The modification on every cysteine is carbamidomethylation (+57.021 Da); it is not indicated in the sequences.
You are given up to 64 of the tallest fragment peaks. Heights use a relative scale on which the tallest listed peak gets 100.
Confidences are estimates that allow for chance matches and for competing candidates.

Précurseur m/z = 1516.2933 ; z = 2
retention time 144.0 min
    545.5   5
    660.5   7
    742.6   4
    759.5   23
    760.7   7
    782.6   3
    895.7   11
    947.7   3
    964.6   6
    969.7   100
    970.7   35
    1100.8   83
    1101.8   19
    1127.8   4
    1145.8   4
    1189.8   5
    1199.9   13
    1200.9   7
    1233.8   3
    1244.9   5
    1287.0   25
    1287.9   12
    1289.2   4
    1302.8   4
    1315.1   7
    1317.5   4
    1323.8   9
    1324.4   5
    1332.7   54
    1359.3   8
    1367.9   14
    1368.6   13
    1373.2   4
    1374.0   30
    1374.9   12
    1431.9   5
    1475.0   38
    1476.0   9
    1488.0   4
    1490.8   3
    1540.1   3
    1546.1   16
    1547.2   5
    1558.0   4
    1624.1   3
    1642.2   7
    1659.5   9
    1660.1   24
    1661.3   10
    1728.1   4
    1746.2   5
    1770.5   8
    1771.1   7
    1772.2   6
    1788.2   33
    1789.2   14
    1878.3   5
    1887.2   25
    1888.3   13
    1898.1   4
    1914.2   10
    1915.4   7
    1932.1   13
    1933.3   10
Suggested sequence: LAIAPTQSISYVQNATSSVMPIVDQIER (0.99)
PTMs: none
Formula: C132H219N35O44S
Calculated mass: 3030.5696 Da
Error: +0.8 ppm
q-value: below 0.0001
Protein: Ribonucleoside-diphosphate reductase (nrdE, A0A0H3KF30)
Observed mass: 3030.572 Da
Matched peaks:
    545.5   5 <y4>
    660.5   7 <y5>
    742.6   4 <y6-NH3>
    759.5   23 <y6>
    760.7   7 <y6+i>
    782.6   3 <b8>
    895.7   11 <b9>
    947.7   3 <?>
    964.6   6 <?>
    969.7   100 <y8>
    970.7   35 <y8+i>
    1100.8   83 <y9>
    1101.8   19 <y9+i>
    1127.8   4 <b11-H2O>
    1145.8   4 <b11>
    1189.8   5 <?>
    1199.9   13 <y10>
    1200.9   7 <y10+i>
    1233.8   3 <?>
    1244.9   5 <b12>
    1287.0   25 <y11>
    1287.9   12 <y11+i>
    1289.2   4 <?>
    1302.8   4 <?>
    1315.1   7 <?>
    1317.5   4 <?>
    1323.8   9 <?>
    1324.4   5 <?>
    1332.7   54 <?>
    1359.3   8 <?>
    1367.9   14 <y25(2+)>
    1368.6   13 <?>
    1373.2   4 <?>
    1374.0   30 <y12>
    1374.9   12 <y12+i>
    1431.9   5 <?>
    1475.0   38 <y13>
    1476.0   9 <y13+i>
    1488.0   4 <?>
    1490.8   3 <?>
    1540.1   3 <b15-H2O>
    1546.1   16 <y14>
    1547.2   5 <y14+i>
    1558.0   4 <b15>
    1624.1   3 <?>
    1642.2   7 <?>
    1659.5   9 <?>
    1660.1   24 <y15>
    1661.3   10 <y15+i>
    1728.1   4 <b17-H2O>
    1746.2   5 <b17>
    1770.5   8 <?>
    1771.1   7 <y16-NH3>
    1772.2   6 <y16-NH3+i>
    1788.2   33 <y16>
    1789.2   14 <y16+i>
    1878.3   5 <?>
    1887.2   25 <y17>
    1888.3   13 <y17+i>
    1898.1   4 <?>
    1914.2   10 <b19-H2O>
    1915.4   7 <?>
    1932.1   13 <b19>
    1933.3   10 <b19+i>

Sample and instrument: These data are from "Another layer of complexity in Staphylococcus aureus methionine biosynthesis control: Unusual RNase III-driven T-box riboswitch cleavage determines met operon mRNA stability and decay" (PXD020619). The biological source of the sample is Staphylococcus aureus subsp. aureus str. Newman. Conditions of this sample: strain: Newman; material: cells; medium: chemically defined medium without methionine; treatment: methionine addition after methionine deprivation; dose: 10 mM methionine; time: 60 min after methionine addition; method: Orbitrap Elite, label-free. The protease here was trypsin. Fragmentation was carried out by CID. Fragments were measured at unit resolution, so match them within 0.5 m/z.